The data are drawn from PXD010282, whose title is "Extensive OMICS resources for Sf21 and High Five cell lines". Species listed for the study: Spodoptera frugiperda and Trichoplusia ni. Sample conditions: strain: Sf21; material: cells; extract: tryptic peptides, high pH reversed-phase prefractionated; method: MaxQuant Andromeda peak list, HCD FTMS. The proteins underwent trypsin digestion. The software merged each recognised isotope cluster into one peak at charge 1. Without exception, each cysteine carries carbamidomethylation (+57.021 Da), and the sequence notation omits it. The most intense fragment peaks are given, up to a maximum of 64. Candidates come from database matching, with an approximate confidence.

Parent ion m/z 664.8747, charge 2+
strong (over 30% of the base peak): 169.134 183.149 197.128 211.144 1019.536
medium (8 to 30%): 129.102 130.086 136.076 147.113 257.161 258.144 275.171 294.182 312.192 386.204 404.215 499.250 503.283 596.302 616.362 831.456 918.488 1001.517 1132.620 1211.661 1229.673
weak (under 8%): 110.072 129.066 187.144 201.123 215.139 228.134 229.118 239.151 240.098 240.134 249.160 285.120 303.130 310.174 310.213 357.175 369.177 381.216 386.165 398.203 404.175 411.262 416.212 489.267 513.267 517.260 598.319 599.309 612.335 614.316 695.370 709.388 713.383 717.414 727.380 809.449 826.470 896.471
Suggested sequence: VPITSNTIVEQK
ID confidence: high
Not ruled out: none in contention
PTMs: none
Monoisotopic mass: 1327.7347 Da
Intensity explained: 85%
Cleavages seen: 11 of 11
Neutral mass: 1327.735 Da
Order not fixed by the main ion series: none
Marked peaks: 129.102 [y1-H2O], 130.086 [y1-NH3], 147.113 [y1], 169.134 [a2], 183.149 [internal PI-CO], 187.144 [internal IT-CO], 197.128 [b2], 201.123 [internal VE-CO], 211.144 [internal PI], 215.139 [internal IT], 229.118 [internal VE], 257.161 [y2-H2O], 258.144 [y2-NH3], 275.171 [y2], 285.120 [internal TSN-H2O], 294.182 [internal PIT-H2O], 303.130 [internal TSN], 310.213 [b3], 312.192 [internal PIT], 357.175 [internal VEQ], 386.204 [y3-H2O], 404.175 [internal TSNT], 404.215 [y3], 411.262 [b4], 416.212 [internal ITSN], 503.283 [y4], 513.267 [internal PITSN], 612.335 [b6], 614.316 [internal PITSNT], 616.362 [y5], 695.370 [b7-H2O], 713.383 [b7], 717.414 [y6], 826.470 [b8], 831.456 [y7], 918.488 [y8], 1001.517 [y9-H2O], 1019.536 [y9], 1132.620 [y10], 1211.661 [y11-H2O], 1229.673 [y11]